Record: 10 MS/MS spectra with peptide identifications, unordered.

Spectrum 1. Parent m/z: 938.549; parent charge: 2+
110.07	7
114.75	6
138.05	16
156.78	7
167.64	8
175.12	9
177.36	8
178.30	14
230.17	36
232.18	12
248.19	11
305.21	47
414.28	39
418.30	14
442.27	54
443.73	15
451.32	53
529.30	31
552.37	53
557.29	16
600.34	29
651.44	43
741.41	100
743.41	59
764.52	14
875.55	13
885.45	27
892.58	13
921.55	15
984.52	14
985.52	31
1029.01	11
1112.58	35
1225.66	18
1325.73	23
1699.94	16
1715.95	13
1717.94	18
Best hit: [TMTpro]-HSAGGGNVQIVTK[TMTpro]
Match confidence: secure
Also possible: none in contention
Modifications: a TMTpro tag on the N-terminus and a TMTpro tag on K13; Share of listed intensity explained: 52%
Fragment ions: 451.32 y1+; 552.37 y2+; 651.44 y3+; 764.52 y4+; 892.58 y5+; 442.27 b1+; 529.30 b2+; 600.34 b3+; 885.45 b7+; 984.52 b8+; 1112.58 b9+; 1225.66 b10+; 875.55 y5-NH3+; 414.28 a1+; 110.07 imm(H); 305.21 cleaved tag

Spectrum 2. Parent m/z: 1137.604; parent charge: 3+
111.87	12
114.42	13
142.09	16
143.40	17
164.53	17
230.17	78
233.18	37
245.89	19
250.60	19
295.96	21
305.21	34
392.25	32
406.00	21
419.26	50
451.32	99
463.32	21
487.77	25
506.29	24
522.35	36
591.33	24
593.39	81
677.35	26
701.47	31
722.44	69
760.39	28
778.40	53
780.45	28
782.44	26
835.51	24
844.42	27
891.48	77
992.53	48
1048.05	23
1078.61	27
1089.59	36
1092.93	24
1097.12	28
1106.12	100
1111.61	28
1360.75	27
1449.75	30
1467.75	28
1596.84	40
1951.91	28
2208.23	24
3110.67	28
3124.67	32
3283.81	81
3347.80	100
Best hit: [TMTpro]-NSGNTLTM[Oxidation]EVVEASM[Oxidation]K[TMTpro]NELEAAK[TMTpro]
Match confidence: secure
Also possible: none in contention
Modifications: a TMTpro tag on the N-terminus, oxidation on M8, oxidation on M15, a TMTpro tag on K16 and a TMTpro tag on K23; Share of listed intensity explained: 37%
Fragment ions: 451.32 y1+; 522.35 y2+; 593.39 y3+; 722.44 y4+; 1078.61 y7+; 419.26 b1+; 506.29 b2+; 677.35 b4+; 778.40 b5+; 891.48 b6+; 992.53 b7+; 2208.23 y15-CH4SO+; 760.39 b5-H2O+; 305.21 cleaved tag

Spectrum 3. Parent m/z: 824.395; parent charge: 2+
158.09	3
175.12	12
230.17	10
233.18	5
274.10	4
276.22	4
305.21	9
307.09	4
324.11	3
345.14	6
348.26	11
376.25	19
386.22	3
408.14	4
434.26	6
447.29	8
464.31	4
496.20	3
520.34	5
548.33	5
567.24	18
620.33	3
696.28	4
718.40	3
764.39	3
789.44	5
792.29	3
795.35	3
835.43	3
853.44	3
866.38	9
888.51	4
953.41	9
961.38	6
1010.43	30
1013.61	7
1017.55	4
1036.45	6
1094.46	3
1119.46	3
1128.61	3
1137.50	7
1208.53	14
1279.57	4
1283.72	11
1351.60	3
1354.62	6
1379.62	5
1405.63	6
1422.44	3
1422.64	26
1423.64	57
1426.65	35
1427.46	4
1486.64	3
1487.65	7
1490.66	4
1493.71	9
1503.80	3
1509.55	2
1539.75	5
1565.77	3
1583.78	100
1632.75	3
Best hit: [+304.2071]-AATM[+15.9949]SAVEAATC[+45.9877]R
Match confidence: probable
Also possible: none in contention
Fragment ions: 175.12 y1+; 324.11 y2+; 496.20 y4+; 567.24 y5+; 696.28 y6+; 795.35 y7+; 866.38 y8+; 953.41 y9+; 376.25 b1+; 447.29 b2+; 548.33 b3+; 853.44 b6+; 158.09 y1-NH3+; 307.09 y2-NH3+; 408.14 y3-NH3+; 1036.45 y10-CH4SO+; 1137.50 y11-CH4SO+; 1208.53 y12-CH4SO+; 718.40 b5-CH4SO+; 764.39 b5-H2O+; 789.44 b6-CH4SO+; 835.43 b6-H2O+; 888.51 b7-CH4SO+; 1017.55 b8-CH4SO+; 348.26 a1+; 520.34 a3+; 305.21 cleaved tag

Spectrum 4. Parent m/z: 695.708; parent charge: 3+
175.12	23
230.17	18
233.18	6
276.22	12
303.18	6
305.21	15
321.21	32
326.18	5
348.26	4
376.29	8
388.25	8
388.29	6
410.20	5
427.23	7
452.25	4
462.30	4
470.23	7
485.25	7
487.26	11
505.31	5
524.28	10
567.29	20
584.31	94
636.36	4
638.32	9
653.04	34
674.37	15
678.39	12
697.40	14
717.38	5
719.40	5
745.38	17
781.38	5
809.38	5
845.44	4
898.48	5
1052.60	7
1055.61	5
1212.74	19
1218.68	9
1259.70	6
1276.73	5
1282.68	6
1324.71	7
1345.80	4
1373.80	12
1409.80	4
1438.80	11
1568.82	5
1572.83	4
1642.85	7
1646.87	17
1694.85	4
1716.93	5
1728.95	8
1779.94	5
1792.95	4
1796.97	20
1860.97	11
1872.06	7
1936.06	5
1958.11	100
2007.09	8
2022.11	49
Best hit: [TMTpro]-M[Oxidation]QNDM[Oxidation]K[TMTpro]LPPSQR
Match confidence: secure
Also possible: none in contention
Modifications: a TMTpro tag on the N-terminus, oxidation on M1, oxidation on M5 and a TMTpro tag on K6; Share of listed intensity explained: 35%
Fragment ions: 175.12 y1+; 303.18 y2+; 487.26 y4+; 584.31 y5+; 697.40 y6+; 1276.73 y8+; 452.25 b1+; 809.38 b4+; 470.23 y4-NH3+; 567.29 y5-NH3+; 1212.74 y8-CH4SO+; 1259.70 y8-NH3+; 745.38 b4-CH4SO+; 1324.71 b6-CH4SO+; 781.38 a4+; 674.37 precursor-CH4SO+++; 410.20 PPSQ internal; 305.21 cleaved tag

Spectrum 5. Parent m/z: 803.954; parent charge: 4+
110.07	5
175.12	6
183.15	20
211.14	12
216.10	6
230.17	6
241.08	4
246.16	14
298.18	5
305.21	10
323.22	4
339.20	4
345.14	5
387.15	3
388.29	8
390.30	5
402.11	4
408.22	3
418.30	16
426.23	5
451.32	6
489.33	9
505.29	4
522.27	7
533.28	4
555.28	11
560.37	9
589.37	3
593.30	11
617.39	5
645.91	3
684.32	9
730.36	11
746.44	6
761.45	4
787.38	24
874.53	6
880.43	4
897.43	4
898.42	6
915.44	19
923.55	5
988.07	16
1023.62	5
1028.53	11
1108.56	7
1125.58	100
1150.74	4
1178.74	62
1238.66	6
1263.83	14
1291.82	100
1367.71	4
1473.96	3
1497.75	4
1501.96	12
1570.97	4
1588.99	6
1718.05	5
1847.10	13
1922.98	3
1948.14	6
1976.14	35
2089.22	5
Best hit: [TMTpro]-IAAGEK[TMTpro]IPLSQEEIPLQGHAFEAR
Match confidence: secure
Also possible: none in contention
Modifications: a TMTpro tag on the N-terminus and a TMTpro tag on K6; Share of listed intensity explained: 82%
Fragment ions: 175.12 y1+; 246.16 y2+; 522.27 y4+; 593.30 y5+; 730.36 y6+; 787.38 y7+; 915.44 y8+; 1028.53 y9+; 1125.58 y10+; 1238.66 y11+; 1367.71 y12+; 418.30 b1+; 489.33 b2+; 560.37 b3+; 617.39 b4+; 746.44 b5+; 1178.74 b6+; 1291.82 b7+; 1501.96 b9+; 1588.99 b10+; 923.55 b12++; 988.07 b13++; 897.43 y8-H2O+; 898.42 y8-NH3+; 1108.56 y10-NH3+; 1570.97 b10-H2O+; 390.30 a1+; 1150.74 a6+; 1263.83 a7+; 1473.96 a9+; 183.15 IP-CO internal; 211.14 IP internal; 216.10 SQ internal; 298.18 PLS internal; 339.20 PLQ internal; 345.14 SQE internal; 387.15 QEE internal; 426.23 PLSQ internal; 533.28 PLQGH internal; 555.28 PLSQE internal; 684.32 PLSQEE internal; 110.07 imm(H); 305.21 cleaved tag

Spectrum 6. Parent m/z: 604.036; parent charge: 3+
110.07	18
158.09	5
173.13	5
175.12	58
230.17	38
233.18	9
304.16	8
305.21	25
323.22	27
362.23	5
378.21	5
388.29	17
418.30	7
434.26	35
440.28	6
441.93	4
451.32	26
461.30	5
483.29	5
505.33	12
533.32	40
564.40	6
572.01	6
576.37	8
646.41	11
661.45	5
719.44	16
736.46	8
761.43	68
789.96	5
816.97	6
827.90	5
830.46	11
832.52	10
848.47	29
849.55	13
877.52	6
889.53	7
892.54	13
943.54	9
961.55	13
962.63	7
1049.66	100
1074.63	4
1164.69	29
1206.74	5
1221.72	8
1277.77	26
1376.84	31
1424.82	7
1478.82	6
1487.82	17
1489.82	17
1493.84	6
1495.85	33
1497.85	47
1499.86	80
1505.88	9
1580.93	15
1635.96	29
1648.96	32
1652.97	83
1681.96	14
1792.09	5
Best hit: [TMTpro]-EVIDSIIK[TMTpro]ER
Match confidence: secure
Also possible: none in contention
Modifications: a TMTpro tag on the N-terminus and a TMTpro tag on K8; Share of listed intensity explained: 49%
Fragment ions: 175.12 y1+; 304.16 y2+; 736.46 y3+; 849.55 y4+; 962.63 y5+; 1049.66 y6+; 1164.69 y7+; 1277.77 y8+; 1376.84 y9+; 434.26 b1+; 533.32 b2+; 646.41 b3+; 761.43 b4+; 848.47 b5+; 961.55 b6+; 1074.63 b7+; 1635.96 b9+; 158.09 y1-NH3+; 719.44 y3-NH3+; 832.52 y4-NH3+; 830.46 b5-H2O+; 943.54 b6-H2O+; 505.33 a2+; 305.21 cleaved tag

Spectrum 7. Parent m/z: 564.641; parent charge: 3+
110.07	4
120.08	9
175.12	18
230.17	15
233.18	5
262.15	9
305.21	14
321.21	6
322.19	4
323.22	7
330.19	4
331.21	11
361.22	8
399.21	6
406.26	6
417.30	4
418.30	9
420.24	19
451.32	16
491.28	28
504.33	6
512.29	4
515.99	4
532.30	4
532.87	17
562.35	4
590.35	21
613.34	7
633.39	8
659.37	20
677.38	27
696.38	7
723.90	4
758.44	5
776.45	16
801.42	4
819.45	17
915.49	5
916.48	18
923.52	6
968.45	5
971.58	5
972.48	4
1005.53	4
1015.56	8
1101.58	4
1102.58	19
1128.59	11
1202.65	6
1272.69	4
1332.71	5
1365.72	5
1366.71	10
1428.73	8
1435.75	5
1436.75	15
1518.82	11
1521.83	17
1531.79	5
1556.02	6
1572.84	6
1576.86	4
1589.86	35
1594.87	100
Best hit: [TMTpro]-TLNADLM[Oxidation]TLSHR
Match confidence: probable
Also possible: none in contention
Modifications: a TMTpro tag on the N-terminus and oxidation on M7; Share of listed intensity explained: 13%
Fragment ions: 175.12 y1+; 399.21 y3+; 512.29 y4+; 613.34 y5+; 406.26 b1+; 633.39 b3+; 819.45 b5+; 696.38 y6-CH4SO+; 110.07 imm(H); 305.21 cleaved tag

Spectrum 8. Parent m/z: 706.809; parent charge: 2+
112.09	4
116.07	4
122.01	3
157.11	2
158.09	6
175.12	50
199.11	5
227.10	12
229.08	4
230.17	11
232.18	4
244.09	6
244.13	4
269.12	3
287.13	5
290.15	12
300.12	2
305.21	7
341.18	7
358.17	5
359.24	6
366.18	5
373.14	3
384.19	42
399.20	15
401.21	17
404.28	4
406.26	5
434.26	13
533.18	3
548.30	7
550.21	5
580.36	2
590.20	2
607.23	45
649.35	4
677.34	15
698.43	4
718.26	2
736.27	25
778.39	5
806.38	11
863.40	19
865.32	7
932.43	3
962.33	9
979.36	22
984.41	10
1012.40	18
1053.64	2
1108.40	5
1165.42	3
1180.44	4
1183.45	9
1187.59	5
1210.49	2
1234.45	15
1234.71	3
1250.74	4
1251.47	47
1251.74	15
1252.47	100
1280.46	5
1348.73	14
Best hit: [+304.2071]-ENEEGC[+45.9877]PER
Match confidence: probable
Also possible: none in contention
Fragment ions: 175.12 y1+; 401.21 y3+; 550.21 y4+; 607.23 y5+; 736.27 y6+; 865.32 y7+; 979.36 y8+; 434.26 b1+; 548.30 b2+; 677.34 b3+; 806.38 b4+; 863.40 b5+; 1012.40 b6+; 157.11 y1-H2O+; 158.09 y1-NH3+; 287.13 y2-NH3+; 384.19 y3-NH3+; 533.18 y4-NH3+; 590.20 y5-NH3+; 718.26 y6-H2O+; 962.33 y8-NH3+; 406.26 a1+; 649.35 a3+; 778.39 a4+; 984.41 a6+; 199.11 PE-CO internal; 227.10 PE internal; 244.09 NE internal; 373.14 NEE internal; 112.09 imm(R-NH3); 305.21 cleaved tag

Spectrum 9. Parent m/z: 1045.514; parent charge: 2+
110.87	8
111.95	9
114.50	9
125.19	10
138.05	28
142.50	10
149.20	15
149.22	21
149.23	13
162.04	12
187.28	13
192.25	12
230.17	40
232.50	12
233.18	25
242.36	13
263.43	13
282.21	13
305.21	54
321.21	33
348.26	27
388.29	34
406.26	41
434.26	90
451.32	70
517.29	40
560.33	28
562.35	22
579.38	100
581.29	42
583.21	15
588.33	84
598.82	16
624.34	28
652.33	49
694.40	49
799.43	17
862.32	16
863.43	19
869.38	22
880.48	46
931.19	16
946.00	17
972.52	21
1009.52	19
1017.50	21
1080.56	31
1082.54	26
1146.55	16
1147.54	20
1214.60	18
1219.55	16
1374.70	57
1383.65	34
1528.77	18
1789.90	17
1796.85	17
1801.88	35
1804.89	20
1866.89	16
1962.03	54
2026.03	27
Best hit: [TMTpro]-EM[Oxidation]APNM[Oxidation]AEWDQK[TMTpro]
Match confidence: secure
Also possible: none in contention
Modifications: a TMTpro tag on the N-terminus, oxidation on M2, oxidation on M6 and a TMTpro tag on K12; Share of listed intensity explained: 51%
Fragment ions: 451.32 y1+; 579.38 y2+; 694.40 y3+; 880.48 y4+; 1009.52 y5+; 1080.56 y6+; 434.26 b1+; 581.29 b2+; 652.33 b3+; 863.43 b5+; 562.35 y2-NH3+; 1374.70 y9-CH4SO+; 517.29 b2-CH4SO+; 588.33 b3-CH4SO+; 799.43 b5-CH4SO+; 1017.50 b7-CH4SO+; 406.26 a1+; 624.34 a3+; 305.21 cleaved tag

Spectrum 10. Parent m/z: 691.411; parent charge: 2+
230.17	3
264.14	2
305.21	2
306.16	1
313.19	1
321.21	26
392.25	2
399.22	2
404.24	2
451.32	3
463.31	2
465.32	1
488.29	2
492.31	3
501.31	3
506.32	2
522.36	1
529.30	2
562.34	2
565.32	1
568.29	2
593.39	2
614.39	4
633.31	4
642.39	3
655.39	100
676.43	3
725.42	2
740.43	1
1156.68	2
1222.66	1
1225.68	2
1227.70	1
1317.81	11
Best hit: [TMTpro]-SHIM[Oxidation]AAK[TMTpro]
Match confidence: probable
Also possible: none in contention
Modifications: a TMTpro tag on the N-terminus, oxidation on M4 and a TMTpro tag on K7; Share of listed intensity explained: 14%
Fragment ions: 451.32 y1+; 522.36 y2+; 593.39 y3+; 740.43 y4+; 392.25 b1+; 529.30 b2+; 642.39 b3+; 676.43 y4-CH4SO+; 725.42 b4-CH4SO+; 501.31 a2+; 614.39 a3+; 305.21 cleaved tag

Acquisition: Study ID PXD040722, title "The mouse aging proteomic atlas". Origin (species): Mus musculus. The proteins had been digested by trypsin. These spectra were measured on Orbitrap Fusion Lumos.